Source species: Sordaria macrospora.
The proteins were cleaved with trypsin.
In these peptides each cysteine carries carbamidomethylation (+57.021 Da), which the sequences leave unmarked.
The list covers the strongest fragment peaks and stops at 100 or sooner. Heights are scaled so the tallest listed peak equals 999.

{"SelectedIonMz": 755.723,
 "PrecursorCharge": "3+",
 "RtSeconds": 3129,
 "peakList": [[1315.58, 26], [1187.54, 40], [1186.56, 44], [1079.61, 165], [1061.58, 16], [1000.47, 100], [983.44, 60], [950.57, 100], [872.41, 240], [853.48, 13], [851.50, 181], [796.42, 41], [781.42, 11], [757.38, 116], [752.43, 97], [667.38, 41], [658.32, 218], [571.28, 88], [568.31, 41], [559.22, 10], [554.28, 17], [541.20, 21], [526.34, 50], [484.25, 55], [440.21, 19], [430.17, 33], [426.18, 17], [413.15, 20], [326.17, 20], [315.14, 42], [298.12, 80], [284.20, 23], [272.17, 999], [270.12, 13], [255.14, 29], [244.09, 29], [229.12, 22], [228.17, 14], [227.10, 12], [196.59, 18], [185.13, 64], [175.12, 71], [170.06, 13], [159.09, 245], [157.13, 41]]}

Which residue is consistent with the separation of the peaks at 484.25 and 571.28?
The interval measures 87.03 and matches serine (S), residue mass 87.03.

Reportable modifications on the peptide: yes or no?
No, there is none to report.

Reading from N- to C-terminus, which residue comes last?
R, arginine.

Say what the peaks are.
* 157.13 = a2
* 159.09 = imm W
* 175.12 = y1
* 185.13 = b2
* 227.10 = int. PE
* 228.17 = int. VK
* 229.12 = int. EV
* 244.09 = int. QD
* 255.14 = y2-NH3
* 272.17 = y2
* 284.20 = b3
* 315.14 = int. WQ
* 326.17 = int. PEV
* 430.17 = int. WQD
* 440.21 = int. NPEV
* 484.25 = y4
* 526.34 = b5
* 554.28 = int. PEVVE
* 559.22 = int. EWQD
* 571.28 = y5
* 658.32 = y6
* 752.43 = b7
* 757.38 = y7
* 851.50 = b8
* 872.41 = y8
* 950.57 = b9
* 983.44 = y9-NH3
* 1000.47 = y9
* 1079.61 = b10
* 1186.56 = y10

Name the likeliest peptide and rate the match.
ALVKNPEVVEWQDVSSPDPR
Assignment confidence: 99%